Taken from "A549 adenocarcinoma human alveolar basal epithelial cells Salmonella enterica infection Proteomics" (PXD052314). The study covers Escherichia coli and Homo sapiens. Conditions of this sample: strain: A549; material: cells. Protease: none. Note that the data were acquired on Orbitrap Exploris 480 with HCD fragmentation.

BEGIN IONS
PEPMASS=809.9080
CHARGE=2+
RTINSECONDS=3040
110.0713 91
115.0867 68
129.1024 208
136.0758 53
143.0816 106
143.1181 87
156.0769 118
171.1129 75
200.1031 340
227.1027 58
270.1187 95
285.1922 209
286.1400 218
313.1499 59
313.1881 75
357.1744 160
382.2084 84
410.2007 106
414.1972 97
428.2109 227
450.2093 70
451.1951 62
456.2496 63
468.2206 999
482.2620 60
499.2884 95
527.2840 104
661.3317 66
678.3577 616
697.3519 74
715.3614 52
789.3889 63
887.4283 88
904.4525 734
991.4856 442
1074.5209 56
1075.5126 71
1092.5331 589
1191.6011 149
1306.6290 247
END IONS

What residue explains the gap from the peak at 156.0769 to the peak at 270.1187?
The observed gap, 114.0418, agrees with the residue mass of asparagine (N), 114.0429.

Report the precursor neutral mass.
1617.801 Da, obtained as 2 × (m/z − 1.00728).

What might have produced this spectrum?
AAGLDVTSPEPLPTNH
Estimated confidence: confident, 99%

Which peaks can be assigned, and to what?
imm. H at 110.07, a2 at 115.09, b2 at 143.08, GL-28 internal at 143.12, y1 at 156.08, GL internal at 171.11, b3 at 200.10, PE internal at 227.10, y2 at 270.12, a4 at 285.19, GLD internal at 286.14, PTN internal at 313.15, b4 at 313.19, AGLD internal at 357.17, b5-18 at 410.20, b5 at 428.21, y4-18 at 450.21, y4-17 at 451.20, y4 at 468.22, a6 at 499.29, b6 at 527.28, y6-17 at 661.33, y6 at 678.36, b8-18 at 697.35, b8 at 715.36, y7-18 at 789.39, y8-17 at 887.43, y8 at 904.45, y9 at 991.49, y10-18 at 1074.52, y10-17 at 1075.51, y10 at 1092.53, y11 at 1191.60, y12 at 1306.63